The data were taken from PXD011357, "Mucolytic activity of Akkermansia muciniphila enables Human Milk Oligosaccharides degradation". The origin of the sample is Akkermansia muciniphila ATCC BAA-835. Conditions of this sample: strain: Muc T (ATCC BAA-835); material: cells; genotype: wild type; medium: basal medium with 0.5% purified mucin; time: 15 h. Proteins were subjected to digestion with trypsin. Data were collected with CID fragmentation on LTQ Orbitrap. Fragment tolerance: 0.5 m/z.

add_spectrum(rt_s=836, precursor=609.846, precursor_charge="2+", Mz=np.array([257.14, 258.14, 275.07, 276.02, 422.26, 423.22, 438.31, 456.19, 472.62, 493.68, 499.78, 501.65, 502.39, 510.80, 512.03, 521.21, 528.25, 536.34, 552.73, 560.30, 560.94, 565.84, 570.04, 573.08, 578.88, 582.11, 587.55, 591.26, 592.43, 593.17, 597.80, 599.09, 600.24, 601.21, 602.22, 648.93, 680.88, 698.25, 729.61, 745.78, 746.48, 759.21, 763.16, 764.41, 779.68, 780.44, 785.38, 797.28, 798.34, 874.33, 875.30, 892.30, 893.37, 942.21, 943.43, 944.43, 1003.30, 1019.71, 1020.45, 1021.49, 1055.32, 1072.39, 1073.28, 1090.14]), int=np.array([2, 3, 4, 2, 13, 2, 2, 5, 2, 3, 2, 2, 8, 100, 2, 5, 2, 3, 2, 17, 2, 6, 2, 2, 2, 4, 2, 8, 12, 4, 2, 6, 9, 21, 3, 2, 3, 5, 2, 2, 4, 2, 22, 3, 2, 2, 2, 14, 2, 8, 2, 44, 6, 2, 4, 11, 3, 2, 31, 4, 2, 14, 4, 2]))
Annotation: 275.07 is y2 +QK; 422.26 is y3 +F; 521.21 is y4 +V; 763.16 is y6 +NQ; 892.30 is y7 +E; 1020.45 is y8 +K; 510.80 is y8^2; 560.30 is y9^2 +V; 456.19 is b4; 698.25 is b6 +NQ; 797.28 is b7 +V; 944.43 is b8 +F; 1072.39 is b9 +Q; 258.14 is y2-NH3; 874.33 is y7-H2O; 423.22 is y3+i; 798.34 is b7+i; 893.37 is y7+i; 1021.49 is y8+i; 1073.28 is b9+i
Rank 1: VVKENQVFQK
Est. probability: 0.99
PTMs: none
Elemental formula: C55H91N15O16
Bond coverage: 8 of 9
Protein match: Threonine--tRNA ligase (thrS, B2UMJ4)
Protein's organism: Akkermansia muciniphila
Residues whose order the peaks leave open: N5-Q6